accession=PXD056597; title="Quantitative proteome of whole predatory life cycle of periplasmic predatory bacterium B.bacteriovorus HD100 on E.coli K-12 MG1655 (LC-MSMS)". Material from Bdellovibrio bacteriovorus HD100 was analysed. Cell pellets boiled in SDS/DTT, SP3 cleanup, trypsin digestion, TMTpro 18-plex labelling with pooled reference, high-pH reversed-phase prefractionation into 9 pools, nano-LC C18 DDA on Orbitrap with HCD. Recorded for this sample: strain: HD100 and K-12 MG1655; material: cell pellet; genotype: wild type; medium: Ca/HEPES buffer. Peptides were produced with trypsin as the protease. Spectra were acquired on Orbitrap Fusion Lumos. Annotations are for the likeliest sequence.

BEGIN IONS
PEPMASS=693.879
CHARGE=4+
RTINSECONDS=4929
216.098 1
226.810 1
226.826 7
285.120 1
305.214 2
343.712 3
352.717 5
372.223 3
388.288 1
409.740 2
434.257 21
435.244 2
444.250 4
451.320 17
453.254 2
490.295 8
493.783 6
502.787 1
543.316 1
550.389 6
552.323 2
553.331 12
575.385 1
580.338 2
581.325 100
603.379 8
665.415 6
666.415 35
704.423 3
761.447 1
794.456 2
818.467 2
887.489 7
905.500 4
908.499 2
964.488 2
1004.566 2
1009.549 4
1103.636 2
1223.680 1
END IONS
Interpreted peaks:
| m/z | ion |
|---|---|
| 216.098 | int TGG |
| 305.214 | whole tag |
| 451.320 | y1 |
| 490.295 | b2 |
| 550.389 | y2 |
| 575.385 | a3 |
| 603.379 | b3 |
| 665.415 | y3 |
| 704.423 | b4 |
| 761.447 | b5 |
| 794.456 | y4 |
| 818.467 | b6 |
| 887.489 | b7-H2O |
| 905.500 | b7 |
| 908.499 | y5 |
| 1004.566 | b8 |
| 1009.549 | y6 |
| 1103.636 | b9 |
| 1223.680 | y8 |
Plausible peptides:
  (tmtpro)-GQLTGGSVVVDMTTITNEDVK(tmtpro) - 99%
Modifications: a TMTpro tag on the N-terminus and a TMTpro tag on K21
Formula: C106[13C]14H204N26[15N]4O41S
Matched intensity: 27%
Bonds covered: 15 of 20
Source protein: YCE I like family protein (Bd2001, Q6MLK7)
Position in protein: 60-80
Taxon: Bdellovibrio bacteriovorus
Neutral mass: 2771.487 Da